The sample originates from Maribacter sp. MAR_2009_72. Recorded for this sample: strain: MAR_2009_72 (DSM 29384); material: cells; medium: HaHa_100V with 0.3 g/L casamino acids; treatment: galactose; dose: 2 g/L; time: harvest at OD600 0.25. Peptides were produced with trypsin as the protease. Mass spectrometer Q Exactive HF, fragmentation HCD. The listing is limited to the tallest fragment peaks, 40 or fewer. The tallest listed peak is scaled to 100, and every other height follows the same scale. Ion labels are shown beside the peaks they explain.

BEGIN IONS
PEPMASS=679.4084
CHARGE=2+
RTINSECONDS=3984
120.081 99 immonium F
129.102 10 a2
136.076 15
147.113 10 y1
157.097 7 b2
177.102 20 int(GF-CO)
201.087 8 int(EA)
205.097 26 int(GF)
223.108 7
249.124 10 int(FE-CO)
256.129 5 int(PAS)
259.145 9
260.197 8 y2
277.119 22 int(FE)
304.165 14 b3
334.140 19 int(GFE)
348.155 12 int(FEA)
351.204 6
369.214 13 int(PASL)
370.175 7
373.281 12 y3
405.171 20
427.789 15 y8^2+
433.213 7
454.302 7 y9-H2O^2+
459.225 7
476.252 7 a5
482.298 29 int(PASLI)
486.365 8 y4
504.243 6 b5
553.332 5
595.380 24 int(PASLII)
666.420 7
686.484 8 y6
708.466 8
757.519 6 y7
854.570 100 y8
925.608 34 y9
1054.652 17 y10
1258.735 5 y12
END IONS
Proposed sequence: VGFEAPASLIIIK (confidence 99%)
PTMs: none; Error: +0.4 ppm; Matched intensity: 85%; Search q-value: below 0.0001; Protein: argininosuccinate synthase (SAMN05192540_0694, A0A1H4K0Z5); Residues: 265-277; Observed mass: 1356.802 Da; Order not shown by the fragments: S8-L9